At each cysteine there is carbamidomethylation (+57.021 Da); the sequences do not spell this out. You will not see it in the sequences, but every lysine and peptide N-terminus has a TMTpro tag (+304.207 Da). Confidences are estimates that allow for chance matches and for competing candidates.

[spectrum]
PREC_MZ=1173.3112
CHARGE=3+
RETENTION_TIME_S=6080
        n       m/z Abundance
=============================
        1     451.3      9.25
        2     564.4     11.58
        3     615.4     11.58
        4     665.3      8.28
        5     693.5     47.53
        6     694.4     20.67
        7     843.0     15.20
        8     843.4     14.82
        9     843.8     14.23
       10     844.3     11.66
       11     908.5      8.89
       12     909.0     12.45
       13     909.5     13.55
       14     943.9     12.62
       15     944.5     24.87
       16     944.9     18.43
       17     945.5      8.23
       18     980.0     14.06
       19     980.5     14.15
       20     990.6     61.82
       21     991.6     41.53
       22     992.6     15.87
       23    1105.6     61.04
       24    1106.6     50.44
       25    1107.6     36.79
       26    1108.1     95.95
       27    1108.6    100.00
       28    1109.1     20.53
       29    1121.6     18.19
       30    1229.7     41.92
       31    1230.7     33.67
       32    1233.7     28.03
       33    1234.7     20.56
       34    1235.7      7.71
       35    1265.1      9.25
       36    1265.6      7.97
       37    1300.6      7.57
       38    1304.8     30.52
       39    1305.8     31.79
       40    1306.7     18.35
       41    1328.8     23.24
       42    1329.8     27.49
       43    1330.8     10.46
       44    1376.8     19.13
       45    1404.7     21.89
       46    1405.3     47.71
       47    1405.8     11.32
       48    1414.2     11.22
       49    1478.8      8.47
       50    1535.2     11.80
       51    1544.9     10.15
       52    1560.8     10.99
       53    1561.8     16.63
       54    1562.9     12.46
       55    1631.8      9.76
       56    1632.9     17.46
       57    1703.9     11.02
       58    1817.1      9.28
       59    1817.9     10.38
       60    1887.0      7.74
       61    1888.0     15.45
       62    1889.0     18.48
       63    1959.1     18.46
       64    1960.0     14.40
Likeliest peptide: LQLGEVDAVVTDSALAAGQAAQDPTVELK
How sure: very strong
Alternatives: none in contention
Chemical formula: C141[13C]14H259N35[15N]4O52
Calculated monoisotopic mass: 3516.9172 Da
Precursor error: -1.6 ppm
Backbone bonds with an ion: 11 of 28
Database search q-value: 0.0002
Source protein: Sugar-binding protein (KY5_2806, A0A291Q8S0)
Organism: Streptomyces formicae
Measured neutral mass: 3516.912 Da
Order not fixed by the main ion series: L1-V9, T11-D12, S13-A17, G18-A20, P24-V26
Interpreted peaks: [(1108.1, "b20 2+"), (990.6, "y6"), (1105.6, "y7"), (1106.6, "y7 13C"), (693.5, "y3"), (1229.7, "b9"), (991.6, "y6 13C"), (1230.7, "b9 13C"), (1304.8, "y9"), (1233.7, "y8"), (1328.8, "b10"), (694.4, "y3 13C"), (1234.7, "y8 13C"), (843.0, "b14-H2O 2+ or y14-H2O 2+"), (980.0, "b17 2+"), (943.9, "y16 2+ or b16 2+"), (615.4, "b9 2+"), (564.4, "y2"), (1560.8, "y12"), (1544.9, "b12"), (1631.8, "b13 or y13"), (451.3, "y1"), (1265.1, "b23 2+"), (908.5, "y15 2+ or b15 2+")]

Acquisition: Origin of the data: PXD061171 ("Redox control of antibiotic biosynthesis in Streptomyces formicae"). Sample origin: Streptomyces formicae. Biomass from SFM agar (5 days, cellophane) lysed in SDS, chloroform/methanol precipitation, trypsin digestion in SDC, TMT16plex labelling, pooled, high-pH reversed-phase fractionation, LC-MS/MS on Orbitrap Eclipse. Recorded for this sample: material: whole-cell biomass; medium: SFM agar; time: 5 days growth. Proteolysis: trypsin. Mass spectrometer: Orbitrap Eclipse. Fragmentation method: CID. Fragment masses are of low resolution, good to about 0.5 m/z.